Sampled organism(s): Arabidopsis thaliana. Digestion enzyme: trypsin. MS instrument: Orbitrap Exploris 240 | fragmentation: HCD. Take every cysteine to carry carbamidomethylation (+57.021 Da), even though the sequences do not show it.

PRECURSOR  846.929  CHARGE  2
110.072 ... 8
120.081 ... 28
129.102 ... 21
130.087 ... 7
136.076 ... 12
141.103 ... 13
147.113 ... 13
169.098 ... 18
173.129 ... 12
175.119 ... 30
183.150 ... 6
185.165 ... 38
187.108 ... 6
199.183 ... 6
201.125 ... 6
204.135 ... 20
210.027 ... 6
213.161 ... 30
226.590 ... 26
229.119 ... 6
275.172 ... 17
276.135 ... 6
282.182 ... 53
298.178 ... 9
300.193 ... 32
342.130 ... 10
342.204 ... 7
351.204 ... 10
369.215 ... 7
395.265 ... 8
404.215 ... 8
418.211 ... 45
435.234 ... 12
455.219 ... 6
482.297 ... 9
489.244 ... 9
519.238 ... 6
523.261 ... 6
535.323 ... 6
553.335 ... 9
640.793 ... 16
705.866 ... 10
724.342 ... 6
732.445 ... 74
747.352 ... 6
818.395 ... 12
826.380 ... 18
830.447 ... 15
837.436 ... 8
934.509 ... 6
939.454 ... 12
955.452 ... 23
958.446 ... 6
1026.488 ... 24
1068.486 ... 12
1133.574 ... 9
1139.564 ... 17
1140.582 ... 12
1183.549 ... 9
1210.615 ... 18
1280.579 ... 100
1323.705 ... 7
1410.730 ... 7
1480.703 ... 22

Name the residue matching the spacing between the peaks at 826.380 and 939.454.
Here the gap is 113.074, a match for leucine or isoleucine (L/I) with its residue mass of 113.084.

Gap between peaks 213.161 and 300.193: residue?
Measured gap 87.032 versus residue mass 87.032: a match to serine (S).

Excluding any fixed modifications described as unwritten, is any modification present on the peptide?
Nope.

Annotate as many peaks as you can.
175.119  y1 +R
523.261  y4 +YGQ
826.380  y7 +SSE
939.454  y8 +L
1280.579  y11 +PDE
640.793  y11^2+
1480.703  y13 +SL
213.161  b2 +IV
300.193  b3 +S
282.182  b3-18
395.265  b4-18
185.165  a2
298.178  int SLP
342.130  int PDE
455.219  int LPDE
136.076  imm. Y

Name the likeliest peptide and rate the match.
IVSLPDELSSEYGQR 0.99

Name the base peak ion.
The peak at m/z 1280.579 is y11: the last 11 residues (PDELSSEYGQR), charge 1+.

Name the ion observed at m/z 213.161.
It is b2 at m/z 213.161: the first 2 residues (IV), charge 1+.

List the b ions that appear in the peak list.
b2 and b3.